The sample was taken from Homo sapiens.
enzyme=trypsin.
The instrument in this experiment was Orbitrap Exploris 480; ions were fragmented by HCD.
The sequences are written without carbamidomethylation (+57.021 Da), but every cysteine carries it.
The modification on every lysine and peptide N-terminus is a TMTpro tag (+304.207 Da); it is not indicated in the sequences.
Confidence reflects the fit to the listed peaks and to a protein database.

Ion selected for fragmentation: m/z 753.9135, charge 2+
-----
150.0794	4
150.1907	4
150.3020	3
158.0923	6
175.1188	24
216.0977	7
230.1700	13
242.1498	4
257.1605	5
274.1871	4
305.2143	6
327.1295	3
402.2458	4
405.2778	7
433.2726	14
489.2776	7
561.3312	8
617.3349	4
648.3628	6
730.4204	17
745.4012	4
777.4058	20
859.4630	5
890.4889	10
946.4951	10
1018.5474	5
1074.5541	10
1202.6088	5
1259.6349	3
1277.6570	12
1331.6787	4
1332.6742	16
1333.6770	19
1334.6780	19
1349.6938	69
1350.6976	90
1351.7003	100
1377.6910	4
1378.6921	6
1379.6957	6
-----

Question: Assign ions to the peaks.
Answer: 175.1188 [y1], 274.1871 [y2], 402.2458 [y3], 489.2776 [y4], 617.3349 [y5], 730.4204 [y6], 859.4630 [y7], 946.4951 [y8], 1074.5541 [y9], 433.2726 [b1], 561.3312 [b2], 648.3628 [b3], 777.4058 [b4], 890.4889 [b5], 1018.5474 [b6], 158.0923 [y1-17], 257.1605 [y2-17], 405.2778 [a1], 745.4012 [precursor-17^2], 305.2143 [intact tag]

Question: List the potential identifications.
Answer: QQSELQSQVR
Confidence: near certain
Alternative assignments: none in contention

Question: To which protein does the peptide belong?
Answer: LIM and SH3 domain protein 1 (LASP1, Q14847), residues 76 to 85.

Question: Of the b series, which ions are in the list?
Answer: b1, b2, b3, b4, b5 and b6.

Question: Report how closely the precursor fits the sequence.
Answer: m/z (calc) = 753.9134; error = +0.1 ppm.

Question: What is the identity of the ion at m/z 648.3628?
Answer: The peak at m/z 648.3628 comes from b3, that is, the first 3 residues (QQS), charge 1+.